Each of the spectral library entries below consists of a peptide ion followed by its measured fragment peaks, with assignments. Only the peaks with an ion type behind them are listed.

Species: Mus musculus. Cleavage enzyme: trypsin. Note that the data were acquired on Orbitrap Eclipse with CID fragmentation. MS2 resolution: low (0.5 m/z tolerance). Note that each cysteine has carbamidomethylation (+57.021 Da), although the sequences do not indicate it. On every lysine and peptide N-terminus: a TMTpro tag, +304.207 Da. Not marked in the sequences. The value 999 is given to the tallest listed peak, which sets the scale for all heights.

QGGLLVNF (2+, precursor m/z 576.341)
262.06 26 y2-H2O
280.12 371 y2
362.14 28 y3-NH3
379.22 101 y3
433.33 41 b1
492.44 62 y4
567.40 246 parent-H2O²⁺
660.45 136 b4
719.36 22 y7
773.49 386 b5
774.56 13 b5 isotope
872.58 999 b6
873.72 43 b6 isotope
986.61 22 b7
How sure: 99%

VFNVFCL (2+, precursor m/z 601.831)
292.16 280 y2
439.17 320 y3
538.23 55 y4
551.26 41 b2
592.79 201 parent-H2O²⁺
652.26 50 y5
665.48 80 b3
764.54 516 b4
765.48 30 b4 isotope
911.52 999 b5
912.66 63 b5 isotope
How sure: 99%

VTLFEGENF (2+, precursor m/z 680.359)
263.05 78 y2-NH3
280.16 276 y2
404.30 234 b1
449.13 59 y4-NH3
466.20 123 y4
577.22 85 y5-H2O
578.16 133 y5-NH3
595.38 304 y5
618.45 530 b3
671.44 922 parent-H2O²⁺
725.38 60 y6-NH3
742.33 183 y6
765.48 923 b4
855.44 35 y7
894.55 999 b5
895.62 65 b5 isotope
951.62 245 b6
956.47 122 y8
1062.57 51 b7-H2O
1080.60 984 b7
1081.76 63 b7 isotope
1177.57 40 b8-NH3
1194.60 35 b8
How sure: 99%

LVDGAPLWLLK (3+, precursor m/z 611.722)
429.34 71 b6²⁺
432.64 56 y4²⁺
451.38 801 y1
452.49 37 y1 isotope
485.91 108 b7²⁺
537.58 127 y6²⁺
546.48 40 y2-H2O
564.54 594 y2
578.92 708 b8²⁺
635.44 999 b9²⁺
677.51 194 y3
678.51 12 y3 isotope
692.01 765 b10²⁺
760.60 209 b5
863.79 53 y4
970.66 221 b7
1156.71 23 b8
How sure: 99%

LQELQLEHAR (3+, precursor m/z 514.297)
175.11 29 y1
246.12 77 y2
313.17 98 y5²⁺
338.20 208 b3²⁺
368.43 191 y6-H2O²⁺
377.20 37 y6²⁺
383.21 306 y3
384.26 39 y3 isotope
394.85 244 b4²⁺
418.30 205 b1
433.90 245 y7²⁺
494.34 95 y4-H2O
508.64 86 parent-H2O³⁺
546.37 234 b2
648.52 132 b8²⁺
675.50 999 b3
683.94 78 b9²⁺
735.38 36 y6-H2O
736.42 77 y6-NH3
753.58 545 y6
788.48 245 b4
789.49 32 b4 isotope
866.60 47 y7
916.48 176 b5
917.31 23 b5 isotope
1158.57 33 b7
How sure: 99%